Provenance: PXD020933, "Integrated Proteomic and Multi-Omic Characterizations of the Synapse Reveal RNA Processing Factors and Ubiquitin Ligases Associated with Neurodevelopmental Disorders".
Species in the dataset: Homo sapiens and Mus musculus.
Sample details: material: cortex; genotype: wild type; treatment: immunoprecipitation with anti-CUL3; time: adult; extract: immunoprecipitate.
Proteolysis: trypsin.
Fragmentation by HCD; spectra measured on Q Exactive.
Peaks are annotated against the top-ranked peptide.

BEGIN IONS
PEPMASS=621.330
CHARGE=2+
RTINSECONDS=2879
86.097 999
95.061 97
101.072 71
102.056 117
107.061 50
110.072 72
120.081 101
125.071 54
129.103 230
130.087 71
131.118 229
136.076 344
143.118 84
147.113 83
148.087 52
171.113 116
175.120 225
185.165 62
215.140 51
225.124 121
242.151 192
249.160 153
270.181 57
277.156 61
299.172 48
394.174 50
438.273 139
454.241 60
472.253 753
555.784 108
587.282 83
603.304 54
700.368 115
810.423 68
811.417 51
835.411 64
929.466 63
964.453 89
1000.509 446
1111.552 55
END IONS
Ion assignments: 175.120: y1 +R | 472.253: y4 +PAE | 587.282: y5 +D | 700.368: y6 +L | 1000.509: y10 | 242.151: b2 +IQ | 299.172: b3 +G | 454.241: y4-18 | 1111.552: y11-17 | 555.784: y11-18^2+ | 225.124: b2-17 | 86.097: imm(L/I) | 101.072: imm(Q) | 102.056: imm(E)
Peptide: IQGGSVLDPAER
P(correct): 99%
Not ruled out: none close
Chemical formula: C52H88N16O19
Matched intensity: 57%
Backbone bonds with an ion: 6 of 11
Precursor neutral mass: 1240.645 Da
Order not shown by the fragments: I1-Q2, G4-V6, P9-E11